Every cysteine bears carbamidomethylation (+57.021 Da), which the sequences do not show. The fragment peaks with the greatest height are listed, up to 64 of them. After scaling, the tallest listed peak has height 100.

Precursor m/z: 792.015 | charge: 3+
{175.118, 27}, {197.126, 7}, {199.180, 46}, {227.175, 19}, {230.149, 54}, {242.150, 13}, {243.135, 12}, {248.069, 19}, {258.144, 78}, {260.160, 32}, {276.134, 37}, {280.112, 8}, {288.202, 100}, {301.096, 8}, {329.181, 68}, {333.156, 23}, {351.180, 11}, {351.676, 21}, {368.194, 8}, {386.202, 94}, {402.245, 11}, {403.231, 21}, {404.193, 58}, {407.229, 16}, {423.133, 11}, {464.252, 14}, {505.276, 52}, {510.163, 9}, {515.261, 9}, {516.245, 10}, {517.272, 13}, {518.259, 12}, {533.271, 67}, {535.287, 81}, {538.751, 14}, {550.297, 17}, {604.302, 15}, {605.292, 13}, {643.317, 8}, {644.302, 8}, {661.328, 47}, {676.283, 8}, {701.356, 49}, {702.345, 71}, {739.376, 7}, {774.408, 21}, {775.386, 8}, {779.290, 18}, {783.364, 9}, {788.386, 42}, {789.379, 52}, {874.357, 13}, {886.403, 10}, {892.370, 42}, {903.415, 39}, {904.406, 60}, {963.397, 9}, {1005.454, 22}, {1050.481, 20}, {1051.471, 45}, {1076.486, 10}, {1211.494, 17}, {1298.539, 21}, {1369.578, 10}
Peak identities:
  175.118 y(1)+ +R
  288.202 y(2)+ +L
  403.231 y(3)+ +N[Deamidated]
  518.259 y(4)+ +D
  605.292 y(5)+ +S
  702.345 y(6)+ +P
  351.676 y(6)++
  789.379 y(7)+ +S
  904.406 y(8)+ +D
  1051.471 y(9)+ +F
  1211.494 y(10)+ +C
  1298.539 y(11)+ +S
  1369.578 y(12)+ +A
  227.175 b(2)+ +LI
  892.370 b(8)+
  1005.454 b(9)+ +I
  1076.486 b(10)+ +A
  386.202 y(3)-NH3+
  886.403 y(8)-H2O+
  676.283 y(12)-H2O++
  874.357 b(8)-H2O+
  199.180 a(2)+
  243.135 int EI
  248.069 int CS
  423.133 int CFD
  510.163 int SCFD
Sequence: LISDCSSEIASCFDSPSDN[Deamidated]LR
Estimated confidence: confident
Runners-up: n/a
Modified residues: deamidation on N19 | Formula: C96H152N26O40S2 | Explained intensity: 44% | Bonds covered: 14 of 20 | Precursor neutral mass: 2373.023 Da | Residues whose order the peaks leave open: S3-E8

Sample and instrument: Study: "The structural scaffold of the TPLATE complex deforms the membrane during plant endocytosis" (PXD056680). The sample originates from Arabidopsis thaliana. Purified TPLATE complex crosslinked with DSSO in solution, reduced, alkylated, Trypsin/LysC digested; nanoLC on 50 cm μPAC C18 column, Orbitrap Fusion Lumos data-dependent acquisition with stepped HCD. Digestion enzyme: trypsin.